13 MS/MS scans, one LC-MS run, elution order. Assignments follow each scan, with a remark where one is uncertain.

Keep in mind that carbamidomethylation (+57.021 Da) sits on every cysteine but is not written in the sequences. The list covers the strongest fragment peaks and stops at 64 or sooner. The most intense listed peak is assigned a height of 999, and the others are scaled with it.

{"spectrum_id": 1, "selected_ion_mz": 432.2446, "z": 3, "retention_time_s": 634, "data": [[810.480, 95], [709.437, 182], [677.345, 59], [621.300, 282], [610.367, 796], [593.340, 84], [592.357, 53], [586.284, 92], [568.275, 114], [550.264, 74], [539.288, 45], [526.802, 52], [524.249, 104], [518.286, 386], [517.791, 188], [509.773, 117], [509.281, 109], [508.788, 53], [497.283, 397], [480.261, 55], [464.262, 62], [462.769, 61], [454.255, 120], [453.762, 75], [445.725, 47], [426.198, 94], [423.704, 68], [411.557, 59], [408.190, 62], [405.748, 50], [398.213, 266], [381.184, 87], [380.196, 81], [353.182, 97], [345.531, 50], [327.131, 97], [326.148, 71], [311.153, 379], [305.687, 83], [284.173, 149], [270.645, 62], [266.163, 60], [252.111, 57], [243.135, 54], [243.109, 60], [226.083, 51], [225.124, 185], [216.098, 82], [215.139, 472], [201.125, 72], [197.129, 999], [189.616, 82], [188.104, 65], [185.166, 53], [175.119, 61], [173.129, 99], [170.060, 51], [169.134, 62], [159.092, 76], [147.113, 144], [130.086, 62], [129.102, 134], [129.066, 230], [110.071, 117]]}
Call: EIQNTVIVNHK, probability 90%
Precursor neutral mass: 1293.712 Da
Residues the ladder does not order: E1-I2
Peak identities: y1 = 147.113; y2 = 284.173; y3 = 398.213; y4 = 497.283; y5 = 610.367; y5(2+) = 305.687; y6 = 709.437; y7 = 810.480; y7(2+) = 405.748; y8(2+) = 462.769; y9(2+) = 526.802; b2 = 243.135; b5 = 586.284; y1-H2O = 129.102; y1-NH3 = 130.086; y2-H2O = 266.163; y3-NH3 = 381.184; y4-NH3 = 480.261; y5-NH3 = 593.340; y8-H2O(2+) = 453.762; y8-NH3(2+) = 454.255; y9-H2O(2+) = 517.791; y9-NH3(2+) = 518.286; b2-H2O = 225.124; b3-H2O = 353.182; b5-H2O = 568.275; a2 = 215.139; internal TV-CO = 173.129; internal NT-CO = 188.104; internal TV = 201.125; internal NT = 216.098; internal QN = 243.109; internal NH = 252.111; internal IVNH = 464.262; imm(H) = 110.071

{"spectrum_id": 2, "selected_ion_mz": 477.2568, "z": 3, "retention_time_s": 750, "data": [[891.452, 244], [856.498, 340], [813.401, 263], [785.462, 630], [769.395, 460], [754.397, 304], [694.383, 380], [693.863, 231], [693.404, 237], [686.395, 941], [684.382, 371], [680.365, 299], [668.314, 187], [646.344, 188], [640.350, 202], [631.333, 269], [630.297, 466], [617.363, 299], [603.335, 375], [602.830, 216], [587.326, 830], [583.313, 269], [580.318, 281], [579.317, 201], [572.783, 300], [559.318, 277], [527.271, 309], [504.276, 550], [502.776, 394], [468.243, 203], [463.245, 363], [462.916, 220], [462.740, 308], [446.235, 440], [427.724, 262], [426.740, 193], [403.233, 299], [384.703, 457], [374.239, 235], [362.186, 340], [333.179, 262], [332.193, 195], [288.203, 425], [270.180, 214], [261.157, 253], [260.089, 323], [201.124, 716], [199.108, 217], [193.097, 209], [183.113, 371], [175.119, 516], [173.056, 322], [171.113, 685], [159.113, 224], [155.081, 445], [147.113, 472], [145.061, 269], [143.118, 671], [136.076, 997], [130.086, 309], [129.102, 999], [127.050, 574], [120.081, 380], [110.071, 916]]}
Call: KLPEDTELTAGQK, probability 90%
Precursor neutral mass: 1428.749 Da
Residues the ladder does not order: K1-D5, T6-E7, G11-Q12
Peak identities: y1 = 147.113; y3 = 332.193; y4 = 403.233; y5 = 504.276; y6 = 617.363; b5 = 583.313; b7 = 813.401; y1-H2O = 129.102; y1-NH3 = 130.086

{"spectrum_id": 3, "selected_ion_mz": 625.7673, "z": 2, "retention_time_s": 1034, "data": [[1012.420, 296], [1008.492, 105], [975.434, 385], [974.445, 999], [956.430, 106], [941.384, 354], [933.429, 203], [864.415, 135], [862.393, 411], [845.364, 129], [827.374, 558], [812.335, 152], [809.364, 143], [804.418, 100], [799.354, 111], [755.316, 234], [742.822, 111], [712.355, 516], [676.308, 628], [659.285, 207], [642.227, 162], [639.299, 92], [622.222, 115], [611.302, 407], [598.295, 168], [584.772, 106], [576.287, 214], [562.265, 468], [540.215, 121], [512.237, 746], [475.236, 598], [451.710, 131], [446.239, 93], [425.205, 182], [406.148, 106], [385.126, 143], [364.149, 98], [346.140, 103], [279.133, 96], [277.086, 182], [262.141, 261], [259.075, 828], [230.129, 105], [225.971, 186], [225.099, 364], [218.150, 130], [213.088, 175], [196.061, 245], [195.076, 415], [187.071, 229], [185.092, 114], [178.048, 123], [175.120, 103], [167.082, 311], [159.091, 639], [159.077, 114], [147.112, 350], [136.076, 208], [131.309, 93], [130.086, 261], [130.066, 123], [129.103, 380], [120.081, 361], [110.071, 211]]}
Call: EM[Oxidation]FDTVSYDK, probability 99%
Precursor neutral mass: 1249.520 Da
Residues the ladder does not order: E1-M2
Peak identities: y1 = 147.112; y2 = 262.141; y3 = 425.205; y4 = 512.237; y5 = 611.302; y6 = 712.355; y7 = 827.374; y8 = 974.445; b2 = 277.086; y1-H2O = 129.103; y1-NH3 = 130.086; y7-H2O = 809.364; y8-H2O = 956.430; b2-CH4SO = 213.088; b2-H2O = 259.075; b3-H2O = 406.148; b5-H2O = 622.222; internal FDT-H2O = 346.140; internal FDT = 364.149; imm(F) = 120.081; imm(Y) = 136.076

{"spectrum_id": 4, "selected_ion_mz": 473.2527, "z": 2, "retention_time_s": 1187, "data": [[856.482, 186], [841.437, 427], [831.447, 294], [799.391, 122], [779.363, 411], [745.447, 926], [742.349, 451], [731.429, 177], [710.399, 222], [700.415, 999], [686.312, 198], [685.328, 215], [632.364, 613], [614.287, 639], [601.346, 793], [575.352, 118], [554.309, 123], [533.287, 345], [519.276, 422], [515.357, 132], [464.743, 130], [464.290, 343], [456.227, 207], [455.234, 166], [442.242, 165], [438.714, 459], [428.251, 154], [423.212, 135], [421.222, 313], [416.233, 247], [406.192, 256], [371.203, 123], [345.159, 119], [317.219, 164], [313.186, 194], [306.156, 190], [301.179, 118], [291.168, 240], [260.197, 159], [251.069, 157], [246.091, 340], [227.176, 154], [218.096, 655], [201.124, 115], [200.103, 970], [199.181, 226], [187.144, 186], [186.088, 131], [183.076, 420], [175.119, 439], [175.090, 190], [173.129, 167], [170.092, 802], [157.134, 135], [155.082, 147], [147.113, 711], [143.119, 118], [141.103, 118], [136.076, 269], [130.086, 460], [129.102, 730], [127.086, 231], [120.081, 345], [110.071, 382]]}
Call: NMVHFGIK, probability 99%
Precursor neutral mass: 944.491 Da
Residues the ladder does not order: none
Peak identities: y1 = 147.113; y2 = 260.197; y3 = 317.219; y4 = 464.290; y5 = 601.346; y5(2+) = 301.179; y6 = 700.415; y7 = 831.447; y7(2+) = 416.233; b2 = 246.091; b3 = 345.159; b6 = 686.312; b7 = 799.391; y1-H2O = 129.102; y1-NH3 = 130.086; a2 = 218.096; parent-NH3(2+) = 464.743; imm(H) = 110.071; imm(F) = 120.081

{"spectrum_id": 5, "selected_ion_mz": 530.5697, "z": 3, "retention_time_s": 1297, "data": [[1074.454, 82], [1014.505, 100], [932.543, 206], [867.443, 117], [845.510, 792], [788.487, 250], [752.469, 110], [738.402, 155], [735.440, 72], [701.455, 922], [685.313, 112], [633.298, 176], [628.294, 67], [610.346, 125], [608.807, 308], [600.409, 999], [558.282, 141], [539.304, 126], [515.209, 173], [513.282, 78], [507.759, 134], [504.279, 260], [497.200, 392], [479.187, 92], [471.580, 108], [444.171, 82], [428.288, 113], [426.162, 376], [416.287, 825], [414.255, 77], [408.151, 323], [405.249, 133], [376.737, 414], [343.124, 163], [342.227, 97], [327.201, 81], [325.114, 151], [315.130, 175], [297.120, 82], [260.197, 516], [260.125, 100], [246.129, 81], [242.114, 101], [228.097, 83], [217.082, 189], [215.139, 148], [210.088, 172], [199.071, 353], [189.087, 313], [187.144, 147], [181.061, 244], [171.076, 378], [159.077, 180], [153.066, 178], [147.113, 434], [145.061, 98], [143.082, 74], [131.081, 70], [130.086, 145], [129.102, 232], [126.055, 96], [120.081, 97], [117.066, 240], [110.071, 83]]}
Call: LECIDISGHGDMDK, probability 60%; or anything else, probability 40%
Precursor neutral mass: 1588.687 Da
Peak identities: y1 = 147.113; y10 = 1074.454; y1-H2O = 129.102; y1-NH3 = 130.086; a2 = 215.139; imm(H) = 110.071
Likely co-fragmented peptide: ESGSTAIGVLK, charge 2, m/z 531.29; its peaks: b2 = 217.082; y2 = 260.197; y4 = 416.287; y6 = 600.409; y7 = 701.455; y8 = 788.487; y9 = 845.510; y10 = 932.543

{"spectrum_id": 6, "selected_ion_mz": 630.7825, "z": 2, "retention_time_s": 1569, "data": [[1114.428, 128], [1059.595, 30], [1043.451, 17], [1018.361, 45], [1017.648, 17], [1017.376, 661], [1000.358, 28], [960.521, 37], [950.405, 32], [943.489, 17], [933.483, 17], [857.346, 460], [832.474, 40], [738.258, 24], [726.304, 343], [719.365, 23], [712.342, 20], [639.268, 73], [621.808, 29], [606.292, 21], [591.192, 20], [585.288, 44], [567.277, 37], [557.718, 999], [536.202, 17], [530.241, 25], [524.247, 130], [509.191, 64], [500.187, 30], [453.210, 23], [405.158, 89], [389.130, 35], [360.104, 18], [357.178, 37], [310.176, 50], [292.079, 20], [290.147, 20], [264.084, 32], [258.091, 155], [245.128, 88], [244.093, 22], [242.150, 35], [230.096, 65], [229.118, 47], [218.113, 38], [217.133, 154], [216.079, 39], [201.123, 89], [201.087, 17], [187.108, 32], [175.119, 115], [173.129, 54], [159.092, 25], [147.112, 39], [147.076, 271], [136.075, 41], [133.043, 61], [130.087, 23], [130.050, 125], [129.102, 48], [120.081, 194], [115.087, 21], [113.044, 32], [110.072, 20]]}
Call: EVLQDVEDDAQ, probability 90%
Precursor neutral mass: 1259.550 Da
Residues the ladder does not order: E1-V2, L3-D5, V6-D9
Peak identities: y1 = 147.076; y2 = 218.113; b2 = 229.118; b5 = 585.288; b9 = 1043.451; y1-NH3 = 130.050; y2-NH3 = 201.087; b5-H2O = 567.277; a2 = 201.123
Likely co-fragmented peptide: FPCMSDAYDR, charge 2, m/z 631.25; its peaks: y1 = 175.119; b2 = 245.128; y2 = 290.147; b3 = 405.158; y3 = 453.210; y4 = 524.247; b4 = 536.202; y6 = 726.304; b6 = 738.258; y7 = 857.346; y8 = 1017.376; y9 = 1114.428

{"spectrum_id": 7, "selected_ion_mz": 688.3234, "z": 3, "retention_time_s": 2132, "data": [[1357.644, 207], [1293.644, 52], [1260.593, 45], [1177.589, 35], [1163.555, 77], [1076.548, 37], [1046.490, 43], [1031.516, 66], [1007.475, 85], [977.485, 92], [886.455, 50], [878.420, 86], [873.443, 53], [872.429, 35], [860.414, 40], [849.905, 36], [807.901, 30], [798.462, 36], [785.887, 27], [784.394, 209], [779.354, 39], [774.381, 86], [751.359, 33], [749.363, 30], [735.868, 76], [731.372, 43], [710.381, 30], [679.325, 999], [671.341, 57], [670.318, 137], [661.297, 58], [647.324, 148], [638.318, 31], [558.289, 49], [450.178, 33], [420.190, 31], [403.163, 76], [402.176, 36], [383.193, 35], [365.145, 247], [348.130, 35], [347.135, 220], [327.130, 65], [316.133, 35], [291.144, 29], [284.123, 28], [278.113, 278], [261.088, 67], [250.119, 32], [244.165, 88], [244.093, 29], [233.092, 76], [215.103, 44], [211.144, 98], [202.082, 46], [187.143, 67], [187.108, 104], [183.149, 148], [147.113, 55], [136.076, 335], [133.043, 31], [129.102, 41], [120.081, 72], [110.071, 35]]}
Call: YNSMPLPGGDGTVLM[Oxidation]ETHK, probability 99%
Precursor neutral mass: 2061.948 Da
Residues the ladder does not order: Y1-N2, G8-D10, G11-T12, M15-H18
Peak identities: y1 = 147.113; y5 = 661.297; y6 = 774.381; y7 = 873.443; y9 = 1031.516; y12 = 1260.593; y13 = 1357.644; y13(2+) = 679.325; y14(2+) = 735.868; y15(2+) = 784.394; y16(2+) = 849.905; b2 = 278.113; b3 = 365.145; y1-H2O = 129.102; y6-CH4SO = 710.381; y13-CH4SO = 1293.644; y13-CH4SO(2+) = 647.324; y13-H2O(2+) = 670.318; b2-NH3 = 261.088; b3-H2O = 347.135; a2 = 250.119; internal PL-CO = 183.149; internal NS = 202.082; internal PL = 211.144; internal SMP = 316.133; internal PGGD = 327.130; imm(H) = 110.071; imm(Y) = 136.076

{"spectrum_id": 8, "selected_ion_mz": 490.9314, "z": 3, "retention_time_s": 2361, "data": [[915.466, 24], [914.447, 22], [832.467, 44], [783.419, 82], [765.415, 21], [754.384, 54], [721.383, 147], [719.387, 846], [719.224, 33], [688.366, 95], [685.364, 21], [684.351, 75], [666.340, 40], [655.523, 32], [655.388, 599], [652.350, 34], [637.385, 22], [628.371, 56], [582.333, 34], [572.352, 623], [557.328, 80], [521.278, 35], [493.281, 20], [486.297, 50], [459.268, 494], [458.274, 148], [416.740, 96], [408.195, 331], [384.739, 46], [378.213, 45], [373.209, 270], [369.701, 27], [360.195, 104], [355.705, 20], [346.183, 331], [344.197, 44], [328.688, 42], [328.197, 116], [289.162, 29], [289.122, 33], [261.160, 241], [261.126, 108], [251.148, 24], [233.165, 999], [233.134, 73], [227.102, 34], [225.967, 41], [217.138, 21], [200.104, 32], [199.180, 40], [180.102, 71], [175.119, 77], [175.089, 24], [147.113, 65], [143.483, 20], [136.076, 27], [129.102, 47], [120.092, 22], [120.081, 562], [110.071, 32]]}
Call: AQLHSFVMALPEK, probability 99%
Precursor neutral mass: 1469.772 Da
Residues the ladder does not order: A1-Q2, L3-F6, P11-E12
Peak identities: y1 = 147.113; y3 = 373.209; y4 = 486.297; y5 = 557.328; y6 = 688.366; b2 = 200.104; b6 = 684.351; b7 = 783.419; b8 = 914.447; y1-H2O = 129.102; b6-H2O = 666.340; b7-H2O = 765.415; imm(H) = 110.071; imm(F) = 120.081
Likely co-fragmented peptide: FIM[Oxidation]ILGNR, charge 2, m/z 490.27; its peaks: y1 = 175.119; b2 = 261.160; y2 = 289.162; y3 = 346.183; b3 = 408.195; y4 = 459.268; b4 = 521.278; y5 = 572.352; y6 = 719.387; y7 = 832.467

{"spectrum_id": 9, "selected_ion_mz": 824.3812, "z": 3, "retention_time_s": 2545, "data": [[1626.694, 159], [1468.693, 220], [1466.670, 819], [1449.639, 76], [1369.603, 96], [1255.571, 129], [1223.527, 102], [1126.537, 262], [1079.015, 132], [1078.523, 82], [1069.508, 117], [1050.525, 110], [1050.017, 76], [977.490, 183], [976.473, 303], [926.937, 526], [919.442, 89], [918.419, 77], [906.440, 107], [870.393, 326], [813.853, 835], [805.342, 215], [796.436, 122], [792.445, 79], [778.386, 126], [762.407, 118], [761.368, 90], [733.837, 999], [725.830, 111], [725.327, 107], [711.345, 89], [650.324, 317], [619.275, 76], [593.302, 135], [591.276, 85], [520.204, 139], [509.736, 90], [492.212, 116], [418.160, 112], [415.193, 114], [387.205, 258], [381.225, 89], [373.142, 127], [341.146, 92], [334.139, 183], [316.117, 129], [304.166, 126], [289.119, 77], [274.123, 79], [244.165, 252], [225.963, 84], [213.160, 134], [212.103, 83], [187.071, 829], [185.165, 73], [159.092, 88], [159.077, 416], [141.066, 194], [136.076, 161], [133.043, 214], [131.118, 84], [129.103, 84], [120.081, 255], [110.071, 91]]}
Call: GEEGFVLLCPNEGYQQGPDHPK, probability 99%
Precursor neutral mass: 2470.122 Da
Residues the ladder does not order: G1-E2, P18-D19, P21-K22
Peak identities: y2 = 244.165; y3 = 381.225; y5 = 593.302; y6 = 650.324; y7 = 778.386; y8 = 906.440; y9 = 1069.508; y10 = 1126.537; y11 = 1255.571; y12 = 1369.603; y13 = 1466.670; y13(2+) = 733.837; y14 = 1626.694; y14(2+) = 813.853; y15(2+) = 870.393; y16(2+) = 926.937; y17(2+) = 976.473; y18(2+) = 1050.017; y19(2+) = 1078.523; b2 = 187.071; b3 = 316.117; b4 = 373.142; b5 = 520.204; b6 = 619.275; y1-H2O = 129.103; y7-NH3 = 761.368; y13-NH3 = 1449.639; y13-NH3(2+) = 725.327; y14-NH3(2+) = 805.342; y16-NH3(2+) = 918.419; a2 = 159.077; a5 = 492.212; a6 = 591.276; internal VL-CO = 185.165; internal PN = 212.103; internal VL = 213.160; internal LC = 274.123; internal GFV = 304.166; internal EGF = 334.139; internal PNE = 341.146; internal LLC = 387.205; imm(H) = 110.071; imm(F) = 120.081; imm(C(cam)) = 133.043; imm(Y) = 136.076; y13-NH3(2+)+i = 725.830; y18(2+)+i = 1050.525; y19(2+)+i = 1079.015

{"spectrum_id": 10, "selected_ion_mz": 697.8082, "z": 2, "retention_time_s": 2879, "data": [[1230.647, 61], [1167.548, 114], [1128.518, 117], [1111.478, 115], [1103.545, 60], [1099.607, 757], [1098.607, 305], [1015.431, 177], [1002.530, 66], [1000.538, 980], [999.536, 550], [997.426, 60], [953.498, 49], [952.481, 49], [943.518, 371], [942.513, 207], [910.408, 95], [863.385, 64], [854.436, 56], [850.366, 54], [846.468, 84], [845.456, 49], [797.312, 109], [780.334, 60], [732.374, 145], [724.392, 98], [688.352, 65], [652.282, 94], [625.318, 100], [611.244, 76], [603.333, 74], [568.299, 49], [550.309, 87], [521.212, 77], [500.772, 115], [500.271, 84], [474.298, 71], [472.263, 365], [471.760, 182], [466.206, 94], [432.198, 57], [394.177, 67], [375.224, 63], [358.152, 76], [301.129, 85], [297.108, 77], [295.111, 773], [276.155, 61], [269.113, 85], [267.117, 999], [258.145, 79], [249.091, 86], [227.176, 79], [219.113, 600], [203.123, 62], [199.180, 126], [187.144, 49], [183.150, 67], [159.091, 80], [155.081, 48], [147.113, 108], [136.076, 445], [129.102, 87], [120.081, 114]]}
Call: YHGYPYSFLM[Oxidation]T, probability 90%
Precursor neutral mass: 1393.602 Da
Residues the ladder does not order: Y1-H2, P5-F8, M10-T11
Peak identities: b2 = 301.129; b3 = 358.152; b4 = 521.212; b8 = 1015.431; b9 = 1128.518; y2-H2O = 249.091; y10-CH4SO = 1167.548; b8-H2O = 997.426; imm(F) = 120.081; imm(Y) = 136.076

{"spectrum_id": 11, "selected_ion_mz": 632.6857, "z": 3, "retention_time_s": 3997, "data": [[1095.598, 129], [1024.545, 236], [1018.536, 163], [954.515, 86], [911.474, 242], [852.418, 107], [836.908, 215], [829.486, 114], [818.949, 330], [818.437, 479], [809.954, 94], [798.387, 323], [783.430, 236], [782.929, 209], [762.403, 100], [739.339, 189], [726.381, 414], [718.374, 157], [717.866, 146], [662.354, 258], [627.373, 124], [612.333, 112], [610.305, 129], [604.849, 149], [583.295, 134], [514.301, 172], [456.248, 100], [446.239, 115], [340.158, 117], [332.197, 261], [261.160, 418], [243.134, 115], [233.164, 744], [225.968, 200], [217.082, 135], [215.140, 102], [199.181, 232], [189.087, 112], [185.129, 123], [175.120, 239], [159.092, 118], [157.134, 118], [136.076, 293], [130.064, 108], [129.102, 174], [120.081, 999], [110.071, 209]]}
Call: FLALQDLALLSQHSPSR, probability 99%
Precursor neutral mass: 1895.035 Da
Residues the ladder does not order: F1-L2, S11-Q12, S14-S16
Peak identities: y1 = 175.120; y4 = 446.239; y5 = 583.295; y7 = 798.387; y8 = 911.474; y9 = 1024.545; y10 = 1095.598; y11(2+) = 604.849; y12(2+) = 662.354; y13(2+) = 726.381; y14(2+) = 782.929; y15(2+) = 818.437; b2 = 261.160; b3 = 332.197; y13-NH3(2+) = 717.866; b7-H2O = 783.430; a2 = 233.164; internal LA-CO = 157.134; internal LA = 185.129; imm(H) = 110.071; imm(F) = 120.081; y13-NH3(2+)+i = 718.374

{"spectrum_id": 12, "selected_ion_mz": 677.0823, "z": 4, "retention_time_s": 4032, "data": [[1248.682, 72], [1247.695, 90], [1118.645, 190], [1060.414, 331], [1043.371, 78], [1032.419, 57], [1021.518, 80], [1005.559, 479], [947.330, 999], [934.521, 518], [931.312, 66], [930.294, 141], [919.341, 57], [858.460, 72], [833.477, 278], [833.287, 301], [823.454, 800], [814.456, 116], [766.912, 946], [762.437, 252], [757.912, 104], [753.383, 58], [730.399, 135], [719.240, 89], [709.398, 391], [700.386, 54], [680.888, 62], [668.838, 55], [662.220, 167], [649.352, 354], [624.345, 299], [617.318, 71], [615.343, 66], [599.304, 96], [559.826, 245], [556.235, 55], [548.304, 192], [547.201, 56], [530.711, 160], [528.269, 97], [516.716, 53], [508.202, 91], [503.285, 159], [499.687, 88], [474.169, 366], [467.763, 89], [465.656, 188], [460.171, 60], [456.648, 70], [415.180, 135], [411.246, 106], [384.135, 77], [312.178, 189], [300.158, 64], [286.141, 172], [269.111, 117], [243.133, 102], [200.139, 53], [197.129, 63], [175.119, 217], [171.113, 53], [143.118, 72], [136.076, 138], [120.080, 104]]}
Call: MHDYDGNNLLDGLELATAITHVHR, probability 99%
Precursor neutral mass: 2704.300 Da
Residues the ladder does not order: M1-D3
Peak identities: y1 = 175.119; y2 = 312.178; y3 = 411.246; y4 = 548.304; y5 = 649.352; y6 = 762.437; y7 = 833.477; y8 = 934.521; y8(2+) = 467.763; y9 = 1005.559; y9(2+) = 503.285; y10 = 1118.645; y10(2+) = 559.826; y11 = 1247.695; y11(2+) = 624.345; y12(2+) = 680.888; y13(2+) = 709.398; y14(2+) = 766.912; y15(2+) = 823.454; b3 = 384.135; b4 = 547.201; b5 = 662.220; b6 = 719.240; b7 = 833.287; b8 = 947.330; b8(2+) = 474.169; b9 = 1060.414; b9(2+) = 530.711; y11-H2O(2+) = 615.343; y13-H2O(2+) = 700.386; y14-H2O(2+) = 757.912; y15-H2O(2+) = 814.456; b8-NH3(2+) = 465.656; a8 = 919.341; a9 = 1032.419; internal GL-CO = 143.118; internal GL = 171.113; internal LE = 243.133; internal LDG = 286.141; internal GLE = 300.158; internal DGLE = 415.180; imm(Y) = 136.076
Likely co-fragmented peptide: NSEEIPVLEYQLQQWR, charge 3, m/z 678.01; its peaks: b4 = 460.171; y4 = 617.318; y5 = 730.399; y6 = 858.460; y7 = 1021.518

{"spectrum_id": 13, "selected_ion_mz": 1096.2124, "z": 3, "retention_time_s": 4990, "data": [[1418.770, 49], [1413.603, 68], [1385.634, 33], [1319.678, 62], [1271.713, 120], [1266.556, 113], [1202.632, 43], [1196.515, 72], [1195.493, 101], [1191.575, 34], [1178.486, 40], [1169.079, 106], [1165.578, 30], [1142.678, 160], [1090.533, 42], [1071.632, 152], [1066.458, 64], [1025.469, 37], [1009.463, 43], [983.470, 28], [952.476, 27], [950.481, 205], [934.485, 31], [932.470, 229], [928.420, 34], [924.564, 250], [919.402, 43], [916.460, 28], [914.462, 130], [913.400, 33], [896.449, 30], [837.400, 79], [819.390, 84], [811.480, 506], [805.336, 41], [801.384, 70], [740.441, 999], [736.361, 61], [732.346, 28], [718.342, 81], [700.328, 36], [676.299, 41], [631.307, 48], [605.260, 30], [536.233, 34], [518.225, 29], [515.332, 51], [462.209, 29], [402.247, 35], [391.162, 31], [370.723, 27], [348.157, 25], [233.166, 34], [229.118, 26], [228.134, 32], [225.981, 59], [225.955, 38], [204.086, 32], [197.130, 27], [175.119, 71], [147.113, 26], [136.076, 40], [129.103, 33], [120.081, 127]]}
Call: SPSYTSITLPSTGGFEENFEAFLAPQLQVR, probability 90%
Precursor neutral mass: 3285.615 Da
Residues the ladder does not order: S1-T5, S6-T8, P10-N18, P25-Q26, Q28-V29
Peak identities: y1 = 175.119; y3 = 402.247; y4 = 515.332; y6 = 740.441; y6(2+) = 370.723; y7 = 811.480; y8 = 924.564; y9 = 1071.632; y10 = 1142.678; y11 = 1271.713; y12 = 1418.770; y21(2+) = 1169.079; b5 = 536.233; b8 = 837.400; b9 = 950.481; b5-H2O = 518.225; b6-H2O = 605.260; b7-H2O = 718.342; b8-H2O = 819.390; b9-H2O = 932.470; parent-NH3(3+) = 1090.533; internal QV = 228.134; internal PSY = 348.157; internal ENF = 391.162; imm(F) = 120.081; imm(Y) = 136.076

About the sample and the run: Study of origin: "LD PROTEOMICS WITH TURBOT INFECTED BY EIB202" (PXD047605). Sample origin: Scophthalmus maximus. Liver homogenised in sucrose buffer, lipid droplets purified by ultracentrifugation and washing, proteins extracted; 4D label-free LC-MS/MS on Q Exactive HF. Recorded for this sample: material: liver lipid droplets; time: 48 hours post-injection; treatment: PBS injection (control). The peptides come from proteins digested with trypsin. Fragmentation by HCD; spectra measured on Q Exactive HF.